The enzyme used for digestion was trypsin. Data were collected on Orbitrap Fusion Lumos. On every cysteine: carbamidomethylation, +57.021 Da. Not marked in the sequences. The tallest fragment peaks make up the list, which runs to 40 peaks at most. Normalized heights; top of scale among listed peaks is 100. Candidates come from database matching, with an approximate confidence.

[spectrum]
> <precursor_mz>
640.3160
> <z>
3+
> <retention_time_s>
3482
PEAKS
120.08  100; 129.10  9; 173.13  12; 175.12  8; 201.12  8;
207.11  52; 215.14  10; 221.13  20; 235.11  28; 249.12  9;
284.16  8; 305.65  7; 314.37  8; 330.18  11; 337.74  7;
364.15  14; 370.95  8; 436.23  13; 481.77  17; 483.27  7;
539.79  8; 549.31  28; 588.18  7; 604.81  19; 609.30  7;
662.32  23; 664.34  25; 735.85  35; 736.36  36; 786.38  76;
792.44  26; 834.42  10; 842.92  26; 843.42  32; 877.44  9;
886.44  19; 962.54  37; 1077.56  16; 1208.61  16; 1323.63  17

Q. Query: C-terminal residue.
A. R = arginine.

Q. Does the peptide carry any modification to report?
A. Negative.

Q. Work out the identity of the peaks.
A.
| m/z | ion |
|---|---|
| 175.12 | y1 +R |
| 436.23 | y3 +FN |
| 549.31 | y4 +L |
| 664.34 | y5 +D |
| 792.44 | y6 +K |
| 962.54 | y8 +GL |
| 481.77 | y8^2+ |
| 1077.56 | y9 +D |
| 1208.61 | y10 +M |
| 604.81 | y10^2+ |
| 1323.63 | y11 +D |
| 662.32 | y11^2+ |
| 735.85 | y12^2+ +F |
| 786.38 | y13^2+ +T |
| 842.92 | y14^2+ +L |
| 886.44 | y15^2+ +S |
| 235.11 | b2 +FS |
| 877.44 | y15-H2O^2+ |
| 330.18 | b3-H2O |
| 207.11 | a2 |
| 173.13 | int(SL-CO) |
| 201.12 | int(SL) |
| 215.14 | int(LT) |
| 221.13 | int(TF-CO) |
| 249.12 | int(TF) |
| 364.15 | int(TFD) |
| 120.08 | immonium F |
| 736.36 | y12^2+ isotope |
| 843.42 | y14^2+ isotope |

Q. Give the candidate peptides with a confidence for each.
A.
1. FSLTFDMDGLKDLFNR - very strong, 99%